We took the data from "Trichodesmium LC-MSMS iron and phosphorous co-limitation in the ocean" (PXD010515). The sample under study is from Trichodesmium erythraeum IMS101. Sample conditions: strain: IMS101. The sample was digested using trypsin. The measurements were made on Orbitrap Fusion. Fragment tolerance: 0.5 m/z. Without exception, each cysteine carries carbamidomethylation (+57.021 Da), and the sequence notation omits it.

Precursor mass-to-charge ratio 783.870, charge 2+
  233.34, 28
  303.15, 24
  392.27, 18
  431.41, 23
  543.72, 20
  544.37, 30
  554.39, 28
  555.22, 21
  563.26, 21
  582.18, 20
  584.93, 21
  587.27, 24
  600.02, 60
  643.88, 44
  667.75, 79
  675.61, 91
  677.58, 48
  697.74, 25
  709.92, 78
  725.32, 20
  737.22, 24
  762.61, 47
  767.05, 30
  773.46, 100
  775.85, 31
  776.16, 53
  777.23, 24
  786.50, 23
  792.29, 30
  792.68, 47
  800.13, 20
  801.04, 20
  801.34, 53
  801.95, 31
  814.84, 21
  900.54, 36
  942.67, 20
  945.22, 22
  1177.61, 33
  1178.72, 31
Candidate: M[+15.9949]LENYNNQIQQR 0.99
Mods: oxidation on M1; Chemical formula: C64H103N21O23S; Monoisotopic mass: 1565.7256 Da; Matched intensity: 14%; Bonds covered: 6 of 11; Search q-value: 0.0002; Source protein: Aconitate hydratase B (Tery_0664, Q118H1); Protein's organism: Trichodesmium erythraeum; Residues the ladder does not order: M1-E3, N4-Y5, N7-Q8, Q11-R12
Explained peaks:
  233.34, 28 (unknown)
  303.15, 24 (y2)
  392.27, 18 (unknown)
  431.41, 23 (y3)
  543.72, 20 (unknown)
  544.37, 30 (y4)
  554.39, 28 (unknown)
  555.22, 21 (unknown)
  563.26, 21 (unknown)
  582.18, 20 (unknown)
  584.93, 21 (unknown)
  587.27, 24 (unknown)
  600.02, 60 (unknown)
  643.88, 44 (unknown)
  667.75, 79 (unknown)
  675.61, 91 (unknown)
  677.58, 48 (unknown)
  697.74, 25 (unknown)
  709.92, 78 (unknown)
  725.32, 20 (unknown)
  737.22, 24 (unknown)
  762.61, 47 (unknown)
  767.05, 30 (unknown)
  773.46, 100 (unknown)
  775.85, 31 (unknown)
  776.16, 53 (unknown)
  777.23, 24 (unknown)
  786.50, 23 (y6)
  792.29, 30 (unknown)
  792.68, 47 (unknown)
  800.13, 20 (unknown)
  801.04, 20 (unknown)
  801.34, 53 (unknown)
  801.95, 31 (unknown)
  814.84, 21 (unknown)
  900.54, 36 (y7)
  942.67, 20 (unknown)
  945.22, 22 (unknown)
  1177.61, 33 (y9)
  1178.72, 31 (y9 M+1)